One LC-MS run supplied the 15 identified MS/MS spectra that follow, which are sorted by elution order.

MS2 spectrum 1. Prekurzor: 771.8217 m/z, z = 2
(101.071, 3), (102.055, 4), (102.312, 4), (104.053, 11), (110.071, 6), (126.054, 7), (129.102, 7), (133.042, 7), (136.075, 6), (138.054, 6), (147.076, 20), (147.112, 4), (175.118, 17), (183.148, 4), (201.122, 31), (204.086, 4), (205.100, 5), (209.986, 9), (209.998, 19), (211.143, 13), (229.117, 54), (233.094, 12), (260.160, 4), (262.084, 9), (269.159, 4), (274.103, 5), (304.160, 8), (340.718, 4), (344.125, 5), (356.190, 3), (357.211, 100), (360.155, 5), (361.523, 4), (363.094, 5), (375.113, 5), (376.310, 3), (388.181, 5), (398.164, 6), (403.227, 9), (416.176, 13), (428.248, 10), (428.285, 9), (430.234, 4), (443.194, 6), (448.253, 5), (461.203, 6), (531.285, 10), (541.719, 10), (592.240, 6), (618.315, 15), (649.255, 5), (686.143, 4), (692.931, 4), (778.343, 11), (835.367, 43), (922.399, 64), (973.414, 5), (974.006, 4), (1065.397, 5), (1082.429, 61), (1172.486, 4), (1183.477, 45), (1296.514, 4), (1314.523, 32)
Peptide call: VEMTC(+57.02)SGC(+57.02)SGAVER [99%]
Fragment annotation: 175.12 is y1, 304.16 is y2, 403.23 is y3, 531.29 is y5, 618.32 is y6, 778.34 is y7, 835.37 is y8, 922.40 is y9, 1082.43 is y10, 541.72 is y10^2, 1183.48 is y11, 592.24 is y11^2, 1314.52 is y12, 229.12 is b2, 360.16 is b3, 461.20 is b4, 1065.40 is y10-NH3, 1296.51 is y12-H2O, 443.19 is b4-H2O, 201.12 is a2, 205.10 is int(MT-CO), 233.09 is int(MT), 262.08 is int(TC(+57.02)), 102.06 is Imm-E, 104.05 is Imm-M, 133.04 is Imm-C(cam)

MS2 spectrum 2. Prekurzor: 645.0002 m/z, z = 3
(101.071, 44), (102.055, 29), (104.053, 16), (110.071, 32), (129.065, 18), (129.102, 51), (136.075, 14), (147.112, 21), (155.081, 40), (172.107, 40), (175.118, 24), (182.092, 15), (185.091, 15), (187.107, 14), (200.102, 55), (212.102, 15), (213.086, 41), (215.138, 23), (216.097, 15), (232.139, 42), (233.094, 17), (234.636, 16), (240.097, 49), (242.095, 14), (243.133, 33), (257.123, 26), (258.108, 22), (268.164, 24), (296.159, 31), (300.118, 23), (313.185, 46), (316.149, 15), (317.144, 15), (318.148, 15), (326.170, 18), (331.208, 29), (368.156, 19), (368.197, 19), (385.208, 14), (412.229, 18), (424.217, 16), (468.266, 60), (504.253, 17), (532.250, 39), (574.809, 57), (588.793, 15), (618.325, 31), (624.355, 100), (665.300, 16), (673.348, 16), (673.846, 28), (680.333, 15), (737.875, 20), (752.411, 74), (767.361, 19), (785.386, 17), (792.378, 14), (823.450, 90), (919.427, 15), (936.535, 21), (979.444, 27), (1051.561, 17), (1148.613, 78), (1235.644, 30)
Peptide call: QAIEQQSPDIAQGVHVGR [99%]
Fragment annotation: 175.12 is y1, 232.14 is y2, 331.21 is y3, 468.27 is y4, 234.64 is y4^2, 624.36 is y6, 752.41 is y7, 823.45 is y8, 412.23 is y8^2, 936.54 is y9, 1051.56 is y10, 1148.61 is y11, 574.81 is y11^2, 1235.64 is y12, 618.33 is y12^2, 200.10 is b2, 313.19 is b3, 368.20 is y7-NH3^2, 673.35 is y13-H2O^2, 673.85 is y13-NH3^2, 737.88 is y14-NH3^2, 182.09 is b2-H2O, 296.16 is b3-NH3, 424.22 is b4-H2O, 680.33 is b6-H2O, 767.36 is b7-H2O, 979.44 is b9-H2O, 101.07 is a1, 172.11 is a2, 185.09 is int(SP), 213.09 is int(PD), 215.14 is int(IE-CO), 216.10 is int(QS), 240.10 is int(EQ-H2O), 243.13 is int(IE), 257.12 is int(QQ), 258.11 is int(EQ), 300.12 is int(SPD), 326.17 is int(PDI), 102.06 is Imm-E, 110.07 is Imm-H

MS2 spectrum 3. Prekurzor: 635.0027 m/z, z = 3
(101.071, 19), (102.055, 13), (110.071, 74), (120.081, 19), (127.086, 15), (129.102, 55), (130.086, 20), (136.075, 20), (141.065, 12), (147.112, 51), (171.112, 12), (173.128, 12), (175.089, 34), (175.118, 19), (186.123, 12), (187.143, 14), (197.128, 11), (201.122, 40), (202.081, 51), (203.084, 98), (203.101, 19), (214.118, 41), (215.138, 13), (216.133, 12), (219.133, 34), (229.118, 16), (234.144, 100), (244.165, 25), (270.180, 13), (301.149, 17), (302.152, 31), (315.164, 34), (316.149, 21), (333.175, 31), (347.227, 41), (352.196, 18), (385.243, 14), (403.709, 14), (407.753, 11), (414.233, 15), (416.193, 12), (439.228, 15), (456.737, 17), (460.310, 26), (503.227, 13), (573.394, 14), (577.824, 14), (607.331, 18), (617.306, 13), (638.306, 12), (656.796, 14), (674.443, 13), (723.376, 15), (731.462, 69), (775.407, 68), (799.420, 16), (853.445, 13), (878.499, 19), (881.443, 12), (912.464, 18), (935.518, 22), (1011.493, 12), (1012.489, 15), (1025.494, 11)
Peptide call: LTHSLGGGTGSGM(+15.99)GTLLISK [99%]
Fragment annotation: 147.11 is y1, 234.14 is y2, 347.23 is y3, 460.31 is y4, 573.39 is y5, 674.44 is y6, 731.46 is y7, 878.50 is y8, 935.52 is y9, 215.14 is b2, 352.20 is b3, 439.23 is b4, 723.38 is b8, 881.44 is b10, 1025.49 is b12, 129.10 is y1-H2O, 130.09 is y1-NH3, 216.13 is y2-H2O, 197.13 is b2-H2O, 403.71 is b9-H2O^2, 656.80 is b15-H2O^2, 187.14 is a2, 853.45 is a10, 202.08 is int(GSG), 315.16 is int(SLGG), 385.24 is int(GTLL), 110.07 is Imm-H

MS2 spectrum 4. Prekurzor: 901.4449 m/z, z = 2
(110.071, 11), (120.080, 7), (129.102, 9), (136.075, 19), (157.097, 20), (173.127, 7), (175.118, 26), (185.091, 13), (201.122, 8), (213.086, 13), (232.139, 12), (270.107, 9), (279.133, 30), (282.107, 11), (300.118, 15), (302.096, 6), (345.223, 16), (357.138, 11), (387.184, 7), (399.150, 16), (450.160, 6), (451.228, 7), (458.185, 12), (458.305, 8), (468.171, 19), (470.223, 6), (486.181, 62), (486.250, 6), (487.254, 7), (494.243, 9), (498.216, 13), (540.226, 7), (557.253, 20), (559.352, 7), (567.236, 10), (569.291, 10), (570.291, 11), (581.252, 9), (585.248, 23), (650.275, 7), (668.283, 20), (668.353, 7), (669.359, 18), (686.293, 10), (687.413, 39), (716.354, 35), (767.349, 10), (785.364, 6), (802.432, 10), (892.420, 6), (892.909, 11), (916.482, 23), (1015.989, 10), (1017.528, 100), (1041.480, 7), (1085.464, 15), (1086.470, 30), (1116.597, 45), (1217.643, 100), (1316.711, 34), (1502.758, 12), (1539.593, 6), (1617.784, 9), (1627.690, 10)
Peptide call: SPDGEVTVTNDGATILGR [90%]
Fragment annotation: 175.12 is y1, 232.14 is y2, 345.22 is y3, 458.31 is y4, 559.35 is y5, 687.41 is y7, 802.43 is y8, 916.48 is y9, 1017.53 is y10, 1116.60 is y11, 1217.64 is y12, 1316.71 is y13, 185.09 is b2, 300.12 is b3, 357.14 is b4, 486.18 is b5, 585.25 is b6, 686.29 is b7, 785.36 is b8, 282.11 is b3-H2O, 468.17 is b5-H2O, 567.24 is b6-H2O, 668.28 is b7-H2O, 767.35 is b8-H2O, 157.10 is a2, 458.19 is a5, 557.25 is a6, 173.13 is int(VT-CO), 201.12 is int(VT), 213.09 is int(PD), 270.11 is int(PDG), 302.10 is int(DGE), 387.18 is int(GEVT), 399.15 is int(PDGE), 498.22 is int(PDGEV)

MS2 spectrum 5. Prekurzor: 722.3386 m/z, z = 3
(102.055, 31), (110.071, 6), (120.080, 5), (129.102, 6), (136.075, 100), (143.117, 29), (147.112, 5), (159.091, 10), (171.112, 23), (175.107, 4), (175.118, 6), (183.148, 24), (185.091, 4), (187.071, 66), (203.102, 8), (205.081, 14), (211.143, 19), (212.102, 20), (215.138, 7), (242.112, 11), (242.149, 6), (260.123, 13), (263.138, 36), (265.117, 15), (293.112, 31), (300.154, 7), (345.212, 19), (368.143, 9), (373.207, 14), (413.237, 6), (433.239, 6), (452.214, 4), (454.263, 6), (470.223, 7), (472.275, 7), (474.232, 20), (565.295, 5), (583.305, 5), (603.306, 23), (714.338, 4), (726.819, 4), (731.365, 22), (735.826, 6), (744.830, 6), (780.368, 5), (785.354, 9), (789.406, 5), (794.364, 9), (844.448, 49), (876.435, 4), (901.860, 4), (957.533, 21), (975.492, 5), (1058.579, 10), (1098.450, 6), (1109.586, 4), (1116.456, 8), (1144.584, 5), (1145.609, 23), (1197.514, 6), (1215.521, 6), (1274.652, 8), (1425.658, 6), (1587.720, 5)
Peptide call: TTGIVM(+15.99)DSGDGVTHTVPIYEG [85%]
Fragment annotation: 205.08 is y2, 368.14 is y3, 203.10 is b2, 260.12 is b3, 373.21 is b4, 472.28 is b5, 744.83 is b15^2, 1587.72 is b16, 794.36 is b16^2, 187.07 is y2-H2O, 185.09 is b2-H2O, 242.11 is b3-H2O, 454.26 is b5-H2O, 735.83 is b15-H2O^2, 785.35 is b16-H2O^2, 175.11 is a2, 345.21 is a4, 102.06 is Imm-E, 110.07 is Imm-H, 136.08 is Imm-Y

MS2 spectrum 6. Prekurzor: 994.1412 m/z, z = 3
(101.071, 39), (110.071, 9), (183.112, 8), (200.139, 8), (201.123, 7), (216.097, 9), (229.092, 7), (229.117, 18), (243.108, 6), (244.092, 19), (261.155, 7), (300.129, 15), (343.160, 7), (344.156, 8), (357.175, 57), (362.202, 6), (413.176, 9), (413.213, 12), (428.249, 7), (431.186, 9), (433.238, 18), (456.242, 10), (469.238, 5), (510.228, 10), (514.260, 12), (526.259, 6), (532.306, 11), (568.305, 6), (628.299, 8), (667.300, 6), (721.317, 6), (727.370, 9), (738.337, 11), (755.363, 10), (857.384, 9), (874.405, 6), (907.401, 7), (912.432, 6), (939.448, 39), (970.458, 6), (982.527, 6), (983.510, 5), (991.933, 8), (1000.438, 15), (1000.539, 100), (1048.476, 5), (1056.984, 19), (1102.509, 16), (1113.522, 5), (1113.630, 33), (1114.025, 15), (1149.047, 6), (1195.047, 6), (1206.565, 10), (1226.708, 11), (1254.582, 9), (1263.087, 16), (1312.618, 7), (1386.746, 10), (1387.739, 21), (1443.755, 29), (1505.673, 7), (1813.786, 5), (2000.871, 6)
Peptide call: IDQVNNAIIWGNHSSTQYPDVNHGTVT [99%]
Fragment annotation: 514.26 is y5, 628.30 is y6, 727.37 is y7, 939.45 is y9, 1102.51 is y10, 1505.67 is y14, 1813.79 is y17, 907.40 is y17^2, 1000.44 is y18^2, 1056.98 is y19^2, 1113.52 is y20^2, 1149.05 is y21^2, 1263.09 is y23^2, 1312.62 is y24^2, 229.12 is b2, 357.18 is b3, 456.24 is b4, 755.36 is b7, 991.93 is y18-NH3^2, 1048.48 is y19-NH3^2, 1254.58 is y23-NH3^2, 667.30 is b6-NH3, 738.34 is b7-NH3, 201.12 is a2, 428.25 is a4, 300.13 is int(NNA), 343.16 is int(DQV), 413.18 is int(HSST), 413.21 is int(NNAI), 101.07 is Imm-Q, 110.07 is Imm-H

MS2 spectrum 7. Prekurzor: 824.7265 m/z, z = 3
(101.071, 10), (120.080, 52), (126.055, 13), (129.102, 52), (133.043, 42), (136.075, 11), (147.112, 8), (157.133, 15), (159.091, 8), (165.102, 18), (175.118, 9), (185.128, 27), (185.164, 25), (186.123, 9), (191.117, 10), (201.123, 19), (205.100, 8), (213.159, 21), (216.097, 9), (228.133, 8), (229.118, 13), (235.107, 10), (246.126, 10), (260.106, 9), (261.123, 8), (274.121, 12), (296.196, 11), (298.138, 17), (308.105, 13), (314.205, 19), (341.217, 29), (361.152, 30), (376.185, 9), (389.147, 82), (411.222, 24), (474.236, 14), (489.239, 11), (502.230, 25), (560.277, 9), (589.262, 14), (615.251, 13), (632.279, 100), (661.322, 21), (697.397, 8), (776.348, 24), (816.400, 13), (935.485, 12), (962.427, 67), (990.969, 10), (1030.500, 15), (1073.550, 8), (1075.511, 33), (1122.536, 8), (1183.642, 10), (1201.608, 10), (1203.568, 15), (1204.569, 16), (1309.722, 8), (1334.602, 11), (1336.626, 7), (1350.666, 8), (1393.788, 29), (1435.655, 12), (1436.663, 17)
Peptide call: IAFC(+57.02)NTDSPLSHVDVAIPC(+57.02)NNK [90%]
Fragment annotation: 147.11 is y1, 632.28 is y5, 816.40 is y7, 1030.50 is y9, 990.97 is y18^2, 185.13 is b2, 129.10 is y1-H2O, 615.25 is y5-NH3, 1336.63 is y12-NH3, 157.13 is a2, 120.08 is Imm-F, 133.04 is Imm-C(cam)

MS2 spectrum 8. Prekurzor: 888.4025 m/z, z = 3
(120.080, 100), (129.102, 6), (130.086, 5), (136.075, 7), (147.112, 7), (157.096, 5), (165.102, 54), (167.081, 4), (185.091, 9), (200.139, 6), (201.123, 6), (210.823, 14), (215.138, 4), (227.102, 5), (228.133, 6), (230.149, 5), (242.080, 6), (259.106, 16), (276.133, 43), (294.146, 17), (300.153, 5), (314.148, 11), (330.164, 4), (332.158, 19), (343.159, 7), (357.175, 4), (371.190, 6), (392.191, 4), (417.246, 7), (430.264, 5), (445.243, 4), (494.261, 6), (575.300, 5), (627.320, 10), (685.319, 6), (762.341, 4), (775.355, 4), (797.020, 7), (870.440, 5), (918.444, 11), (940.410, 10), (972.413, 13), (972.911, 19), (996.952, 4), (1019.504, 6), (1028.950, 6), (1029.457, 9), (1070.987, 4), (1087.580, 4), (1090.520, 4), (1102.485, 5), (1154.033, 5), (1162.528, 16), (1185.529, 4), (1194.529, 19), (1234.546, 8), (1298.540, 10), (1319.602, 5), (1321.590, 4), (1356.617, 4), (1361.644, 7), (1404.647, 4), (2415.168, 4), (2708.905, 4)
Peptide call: FQPSFLGMESAGIHETC(+57.02)YNSIM(+15.99)K [90%]
Fragment annotation: 147.11 is y1, 294.15 is y2, 494.26 is y4, 1298.54 is y10, 972.41 is y17^2, 1028.95 is y18^2, 1102.49 is y19^2, 1194.53 is y21^2, 276.13 is b2, 1185.53 is b21^2, 129.10 is y1-H2O, 130.09 is y1-NH3, 230.15 is y2-CH4SO, 430.26 is y4-CH4SO, 1404.65 is y12-CH4SO, 940.41 is y17-CH4SO^2, 996.95 is y18-CH4SO^2, 1162.53 is y21-CH4SO^2, 259.11 is b2-NH3, 1234.55 is b12-H2O, 157.10 is int(PS-CO), 167.08 is int(PS-H2O), 185.09 is int(PS), 201.12 is int(SI), 314.15 is int(PSF-H2O), 332.16 is int(PSF), 445.24 is int(PSFL), 120.08 is Imm-F, 136.08 is Imm-Y, 972.91 is y17^2 isotope, 1029.46 is y18^2 isotope

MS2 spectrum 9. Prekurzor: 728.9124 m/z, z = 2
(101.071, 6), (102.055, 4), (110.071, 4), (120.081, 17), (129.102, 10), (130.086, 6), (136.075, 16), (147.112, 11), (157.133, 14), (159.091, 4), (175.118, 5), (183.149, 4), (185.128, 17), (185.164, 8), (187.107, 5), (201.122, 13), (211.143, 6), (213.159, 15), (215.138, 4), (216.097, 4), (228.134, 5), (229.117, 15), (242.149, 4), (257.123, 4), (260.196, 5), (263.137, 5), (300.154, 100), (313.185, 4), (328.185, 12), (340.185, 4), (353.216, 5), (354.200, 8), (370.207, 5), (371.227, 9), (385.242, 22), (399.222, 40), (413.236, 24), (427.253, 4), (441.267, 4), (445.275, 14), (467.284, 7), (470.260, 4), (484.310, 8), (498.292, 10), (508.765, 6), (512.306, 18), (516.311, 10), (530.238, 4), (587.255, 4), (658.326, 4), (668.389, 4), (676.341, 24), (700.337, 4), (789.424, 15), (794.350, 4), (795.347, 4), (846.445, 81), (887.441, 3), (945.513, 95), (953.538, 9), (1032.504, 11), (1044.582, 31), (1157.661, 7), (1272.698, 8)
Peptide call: IADLVVGLC(+57.02)AGQIK [99%]
Fragment annotation: 147.11 is y1, 260.20 is y2, 445.28 is y4, 516.31 is y5, 676.34 is y6, 789.42 is y7, 846.45 is y8, 945.51 is y9, 1044.58 is y10, 1157.66 is y11, 1272.70 is y12, 185.13 is b2, 300.15 is b3, 413.24 is b4, 512.31 is b5, 668.39 is b7, 129.10 is y1-H2O, 130.09 is y1-NH3, 371.23 is y3-NH3, 157.13 is a2, 385.24 is a4, 484.31 is a5, 185.16 is int(LV-CO), 201.12 is int(DL-CO), 213.16 is int(LV), 229.12 is int(DL), 242.15 is int(QI), 257.12 is int(AGQ), 328.19 is int(DLV), 370.21 is int(AGQI), 399.22 is int(ADLV), 427.25 is int(DLVV), 101.07 is Imm-Q

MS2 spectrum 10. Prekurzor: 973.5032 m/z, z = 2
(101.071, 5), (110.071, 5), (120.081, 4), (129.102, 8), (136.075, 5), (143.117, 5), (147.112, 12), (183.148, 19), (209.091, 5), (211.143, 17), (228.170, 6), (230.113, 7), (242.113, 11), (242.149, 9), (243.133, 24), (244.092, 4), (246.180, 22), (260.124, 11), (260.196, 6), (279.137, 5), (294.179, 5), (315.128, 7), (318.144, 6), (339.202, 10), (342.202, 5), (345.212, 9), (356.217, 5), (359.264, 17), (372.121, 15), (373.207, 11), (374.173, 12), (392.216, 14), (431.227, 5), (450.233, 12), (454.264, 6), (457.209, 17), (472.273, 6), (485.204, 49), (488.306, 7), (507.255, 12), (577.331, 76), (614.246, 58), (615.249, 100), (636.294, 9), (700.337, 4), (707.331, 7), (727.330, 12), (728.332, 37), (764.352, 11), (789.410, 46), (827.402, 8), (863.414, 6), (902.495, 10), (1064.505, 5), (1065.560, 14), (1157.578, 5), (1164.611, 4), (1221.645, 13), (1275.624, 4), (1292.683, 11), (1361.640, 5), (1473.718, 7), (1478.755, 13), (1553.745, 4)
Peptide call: EPIQGEAGVYIPDPGYLK [99%]
Fragment annotation: 147.11 is y1, 260.20 is y2, 577.33 is y5, 789.41 is y7, 902.50 is y8, 1065.56 is y9, 1221.65 is y11, 1292.68 is y12, 1478.76 is y14, 1157.58 is b11, 129.10 is y1-H2O, 209.09 is b2-H2O, 450.23 is b4-H2O, 507.26 is b5-H2O, 636.29 is b6-H2O, 707.33 is b7-H2O, 764.35 is b8-H2O, 863.41 is b9-H2O, 315.13 is int(QGE), 318.14 is int(PGY), 339.20 is int(PIQ), 431.23 is int(PGYL), 101.07 is Imm-Q, 136.08 is Imm-Y

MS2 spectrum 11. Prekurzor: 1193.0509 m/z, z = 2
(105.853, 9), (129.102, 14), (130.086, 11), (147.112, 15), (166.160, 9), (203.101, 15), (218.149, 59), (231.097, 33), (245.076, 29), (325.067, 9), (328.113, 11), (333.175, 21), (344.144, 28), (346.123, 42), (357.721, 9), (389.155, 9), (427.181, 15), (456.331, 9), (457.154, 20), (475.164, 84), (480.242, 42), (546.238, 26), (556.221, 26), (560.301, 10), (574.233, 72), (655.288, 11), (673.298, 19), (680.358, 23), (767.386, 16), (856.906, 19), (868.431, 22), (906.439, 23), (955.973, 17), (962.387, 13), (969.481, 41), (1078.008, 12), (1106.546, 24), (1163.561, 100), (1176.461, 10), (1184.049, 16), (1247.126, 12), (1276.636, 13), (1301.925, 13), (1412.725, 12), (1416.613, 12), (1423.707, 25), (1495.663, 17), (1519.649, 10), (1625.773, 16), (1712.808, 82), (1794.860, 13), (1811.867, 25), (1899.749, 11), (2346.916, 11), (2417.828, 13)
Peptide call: TEDEVVSSDFIGHTTSSIFDAK [90%]
Fragment annotation: 147.11 is y1, 218.15 is y2, 333.18 is y3, 480.24 is y4, 680.36 is y6, 767.39 is y7, 868.43 is y8, 969.48 is y9, 1106.55 is y10, 1163.56 is y11, 1276.64 is y12, 1423.71 is y13, 1625.77 is y15, 1712.81 is y16, 856.91 is y16^2, 1811.87 is y17, 906.44 is y17^2, 955.97 is y18^2, 1078.01 is y20^2, 231.10 is b2, 346.12 is b3, 475.16 is b4, 574.23 is b5, 673.30 is b6, 962.39 is b9, 1416.61 is b13, 129.10 is y1-H2O, 130.09 is y1-NH3, 1794.86 is y17-NH3, 328.11 is b3-H2O, 457.15 is b4-H2O, 556.22 is b5-H2O, 655.29 is b6-H2O, 203.10 is a2, 546.24 is a5, 1184.05 is parent-H2O^2, 245.08 is int(ED), 344.14 is int(DEV)

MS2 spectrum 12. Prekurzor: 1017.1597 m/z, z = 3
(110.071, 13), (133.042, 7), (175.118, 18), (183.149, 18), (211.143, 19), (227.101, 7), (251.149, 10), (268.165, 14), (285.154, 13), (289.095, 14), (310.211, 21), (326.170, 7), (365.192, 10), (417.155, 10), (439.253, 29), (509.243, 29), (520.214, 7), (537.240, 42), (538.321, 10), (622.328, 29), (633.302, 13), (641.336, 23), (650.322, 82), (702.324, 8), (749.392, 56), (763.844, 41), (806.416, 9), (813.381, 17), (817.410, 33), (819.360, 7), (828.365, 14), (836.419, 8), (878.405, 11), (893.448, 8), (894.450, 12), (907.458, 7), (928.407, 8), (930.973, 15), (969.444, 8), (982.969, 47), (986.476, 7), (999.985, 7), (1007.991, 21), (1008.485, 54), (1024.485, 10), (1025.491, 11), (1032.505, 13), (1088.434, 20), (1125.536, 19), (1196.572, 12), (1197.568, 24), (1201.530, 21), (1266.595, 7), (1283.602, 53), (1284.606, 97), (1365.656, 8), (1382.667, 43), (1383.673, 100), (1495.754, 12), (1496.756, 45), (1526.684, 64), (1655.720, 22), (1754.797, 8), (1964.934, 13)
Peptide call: ATIC(+57.02)QQNGIVPIVEPEVLC(+57.02)DGDHSLER [99%]
Fragment annotation: 175.12 is y1, 641.34 is y5, 813.38 is y7, 928.41 is y8, 1088.43 is y9, 1201.53 is y10, 1526.68 is y13, 763.84 is y13^2, 1655.72 is y14, 828.37 is y14^2, 1754.80 is y15, 1964.93 is y17, 982.97 is y17^2, 1032.51 is y18^2, 702.32 is b6, 986.48 is b9, 819.36 is y14-H2O^2, 268.17 is b3-H2O, 969.44 is b9-NH3, 285.15 is int(NGI), 310.21 is int(IVP), 326.17 is int(VEP), 417.16 is int(C(+57.02)QQ), 439.25 is int(PIVE), 110.07 is Imm-H, 133.04 is Imm-C(cam)

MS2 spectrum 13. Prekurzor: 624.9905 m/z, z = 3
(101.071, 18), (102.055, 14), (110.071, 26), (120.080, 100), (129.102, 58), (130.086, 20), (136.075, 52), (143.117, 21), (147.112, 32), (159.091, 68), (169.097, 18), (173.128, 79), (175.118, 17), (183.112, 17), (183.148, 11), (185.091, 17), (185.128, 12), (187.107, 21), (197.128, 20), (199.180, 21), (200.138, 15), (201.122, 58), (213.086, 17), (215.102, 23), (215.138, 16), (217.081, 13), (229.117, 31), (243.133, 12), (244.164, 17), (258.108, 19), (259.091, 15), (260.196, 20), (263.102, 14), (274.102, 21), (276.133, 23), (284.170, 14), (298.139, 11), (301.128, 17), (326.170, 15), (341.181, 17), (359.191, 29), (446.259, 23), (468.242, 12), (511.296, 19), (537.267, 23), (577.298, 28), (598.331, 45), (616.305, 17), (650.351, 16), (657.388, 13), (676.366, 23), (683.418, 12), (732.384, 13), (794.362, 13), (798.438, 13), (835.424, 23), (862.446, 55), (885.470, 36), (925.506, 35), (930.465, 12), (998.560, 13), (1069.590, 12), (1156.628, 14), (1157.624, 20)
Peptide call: VDLDC(+57.02)LSALSSLGASVHK as its M+1 isotope [99%]
Fragment annotation: 147.11 is y1, 284.17 is y2, 598.33 is y6, 798.44 is y8, 885.47 is y9, 998.56 is y10, 1069.59 is y11, 1156.63 is y12, 215.10 is b2, 129.10 is y1-H2O, 130.09 is y1-NH3, 187.11 is a2, 110.07 is Imm-H, 1157.62 is y12 isotope

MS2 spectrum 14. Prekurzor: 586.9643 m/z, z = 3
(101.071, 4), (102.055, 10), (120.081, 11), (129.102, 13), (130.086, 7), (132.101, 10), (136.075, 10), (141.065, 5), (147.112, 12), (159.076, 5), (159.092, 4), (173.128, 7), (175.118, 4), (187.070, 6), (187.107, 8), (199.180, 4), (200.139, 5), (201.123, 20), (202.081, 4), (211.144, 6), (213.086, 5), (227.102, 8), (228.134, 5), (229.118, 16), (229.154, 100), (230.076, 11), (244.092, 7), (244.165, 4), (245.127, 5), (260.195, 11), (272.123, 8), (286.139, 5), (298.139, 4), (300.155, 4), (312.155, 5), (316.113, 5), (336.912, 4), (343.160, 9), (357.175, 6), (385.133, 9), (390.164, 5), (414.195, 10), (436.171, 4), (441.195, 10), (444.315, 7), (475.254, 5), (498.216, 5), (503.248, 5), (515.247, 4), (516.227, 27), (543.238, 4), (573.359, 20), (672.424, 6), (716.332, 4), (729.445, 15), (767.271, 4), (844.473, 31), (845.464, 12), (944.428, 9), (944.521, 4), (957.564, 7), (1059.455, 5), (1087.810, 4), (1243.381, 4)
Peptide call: ADENLGDSLDGVEALIK [99%]
Fragment annotation: 147.11 is y1, 260.20 is y2, 444.32 is y4, 573.36 is y5, 672.42 is y6, 729.45 is y7, 844.47 is y8, 957.56 is y9, 187.07 is b2, 316.11 is b3, 543.24 is b5, 129.10 is y1-H2O, 130.09 is y1-NH3, 159.08 is a2, 515.25 is a5, 272.12 is int(DGV), 286.14 is int(LGD), 300.16 is int(VEA), 357.18 is int(ENL), 414.20 is int(ENLG), 102.06 is Imm-E

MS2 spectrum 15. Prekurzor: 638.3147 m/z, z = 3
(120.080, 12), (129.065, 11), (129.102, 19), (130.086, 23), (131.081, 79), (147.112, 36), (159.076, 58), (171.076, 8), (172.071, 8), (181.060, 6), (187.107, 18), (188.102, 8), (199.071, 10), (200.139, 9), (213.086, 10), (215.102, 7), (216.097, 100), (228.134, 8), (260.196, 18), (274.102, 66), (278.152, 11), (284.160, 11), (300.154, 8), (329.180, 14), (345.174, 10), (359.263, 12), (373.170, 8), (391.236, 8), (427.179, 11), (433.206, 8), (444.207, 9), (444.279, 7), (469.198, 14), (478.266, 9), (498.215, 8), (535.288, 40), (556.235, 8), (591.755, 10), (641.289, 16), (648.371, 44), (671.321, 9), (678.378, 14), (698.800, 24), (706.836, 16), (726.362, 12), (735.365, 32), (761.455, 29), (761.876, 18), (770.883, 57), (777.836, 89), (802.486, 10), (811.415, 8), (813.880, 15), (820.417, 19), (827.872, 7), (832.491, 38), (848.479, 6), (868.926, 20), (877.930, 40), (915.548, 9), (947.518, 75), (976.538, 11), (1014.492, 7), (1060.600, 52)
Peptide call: SADVAGAVIDGAGLGFDVLK + a calcium ion in place of two protons (+37.947 Da) (site open) [90%]
Fragment annotation: 147.11 is y1, 260.20 is y2, 359.26 is y3, 678.38 is y6, 848.48 is y8, 976.54 is y10, 735.37 is y15^2, 770.88 is y16^2, 820.42 is y17^2, 877.93 is y18^2, 159.08 is b2, 274.10 is b3, 373.17 is b4, 444.21 is b5, 129.10 is y1-H2O, 130.09 is y1-NH3, 726.36 is y15-H2O^2, 761.88 is y16-H2O^2, 811.42 is y17-H2O^2, 868.93 is y18-H2O^2, 131.08 is a2, 345.17 is a4, 129.07 is int(AG), 187.11 is int(DV-CO), 215.10 is int(DV), 228.13 is int(VAG), 433.21 is int(LGFD), 120.08 is Imm-F

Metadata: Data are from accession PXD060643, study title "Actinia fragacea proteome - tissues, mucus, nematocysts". The sample was taken from Actinia fragacea. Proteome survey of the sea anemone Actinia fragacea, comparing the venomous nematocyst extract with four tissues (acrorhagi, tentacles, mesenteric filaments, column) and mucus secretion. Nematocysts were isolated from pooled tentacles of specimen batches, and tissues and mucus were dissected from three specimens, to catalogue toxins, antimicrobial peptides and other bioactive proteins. Conditions of this sample: extract: SDT buffer protein extract, trypsin digest. The digest was prepared with trypsin. Analysis was carried out on Q Exactive HF.